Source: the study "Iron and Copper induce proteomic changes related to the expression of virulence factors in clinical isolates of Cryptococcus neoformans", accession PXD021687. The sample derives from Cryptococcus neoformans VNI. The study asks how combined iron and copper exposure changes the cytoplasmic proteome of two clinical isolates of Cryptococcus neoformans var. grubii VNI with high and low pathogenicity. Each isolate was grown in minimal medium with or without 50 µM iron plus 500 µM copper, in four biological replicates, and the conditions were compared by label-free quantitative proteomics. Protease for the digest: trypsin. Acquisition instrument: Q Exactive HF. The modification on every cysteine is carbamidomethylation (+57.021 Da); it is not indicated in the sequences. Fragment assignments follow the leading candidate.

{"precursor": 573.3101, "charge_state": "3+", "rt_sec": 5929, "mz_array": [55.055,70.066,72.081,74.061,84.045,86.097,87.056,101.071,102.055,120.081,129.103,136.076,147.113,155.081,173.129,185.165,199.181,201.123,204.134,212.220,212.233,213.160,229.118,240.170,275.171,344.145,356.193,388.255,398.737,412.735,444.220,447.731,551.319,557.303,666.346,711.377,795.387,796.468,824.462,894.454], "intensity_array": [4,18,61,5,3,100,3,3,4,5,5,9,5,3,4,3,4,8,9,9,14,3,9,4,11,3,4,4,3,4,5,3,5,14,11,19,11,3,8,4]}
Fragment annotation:
* 147.113 = y(1)
* 74.061 = y(1)++
* 204.134 = y(2)
* 275.171 = y(3)
* 388.255 = y(4)
* 551.319 = y(5)
* 666.346 = y(6)
* 795.387 = y(7)
* 894.454 = y(8)
* 447.731 = y(8)++
* 444.220 = b(4)
* 557.303 = b(5)
* 711.377 = b(7)
* 356.193 = b(7)++
* 824.462 = b(8)
* 412.735 = b(8)++
* 129.103 = y(1)-H2O
* 796.468 = a(8)
* 155.081 = PG internal
* 185.165 = IV-CO internal
* 201.123 = VE-CO internal
* 213.160 = IV internal
* 229.118 = VE internal
* 344.145 = VED internal
* 70.066 = imm(P)
* 72.081 = imm(V)
* 84.045 = imm(E-H2O)
* 86.097 = imm(L/I)
* 102.055 = imm(E)
* 136.076 = imm(Y)
Peptide call: GRTELPGIVEDYLAGK
Reliability: 99%
Formula: C76H124N20O25; Precursor error: +2.2 ppm; Cleavages seen: 11 of 15; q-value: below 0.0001; Order not fixed by the main ion series: G1-E4, P6-G7